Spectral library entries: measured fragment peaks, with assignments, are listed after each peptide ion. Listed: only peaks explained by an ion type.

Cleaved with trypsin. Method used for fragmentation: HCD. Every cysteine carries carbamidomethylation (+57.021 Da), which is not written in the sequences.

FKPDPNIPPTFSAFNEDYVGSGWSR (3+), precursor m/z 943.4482
120.081	379	immonium F
136.076	235	immonium Y
159.092	68	immonium W
175.119	354	y1
200.139	88	internal-NI-CO
212.103	285	internal-PN
228.134	81	internal-NI
262.150	127	y2
276.170	195	b2
296.161	63	internal-PPT
325.186	240	internal-PNI
424.182	259	internal-PDPN
443.228	88	internal-PPTF
488.252	73	b4
505.252	240	y4
537.267	473	internal-PDPNI
592.280	136	y5
649.304	999	y6
748.373	672	y7
795.405	73	b7-NH3
812.432	542	b7
911.432	549	y8
999.946	81	y18-H2O²⁺
1008.957	538	y18²⁺
1026.463	565	y9
1137.491	63	y10-H2O
1155.506	339	y10
1252.517	86	y11-NH3
1269.548	513	y11
1416.620	253	y12
1417.616	313	y12 M+1
1487.664	66	y13
1574.682	75	y14
Match confidence: 0.99

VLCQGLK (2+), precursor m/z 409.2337
129.103	405	y1-H2O
130.087	175	y1-NH3
133.043	82	immonium C(cam)
147.113	282	y1
185.165	676	a2
213.160	104	b2
260.197	48	y2
299.171	64	internal-QGL
317.219	243	y3
345.197	51	a3
346.118	383	internal-CQG
427.267	55	y4-H2O
428.249	110	y4-NH3
445.278	112	y4
459.201	111	internal-LCQG
588.282	83	y5-NH3
605.308	999	y5
718.391	578	y6
Match confidence: 0.99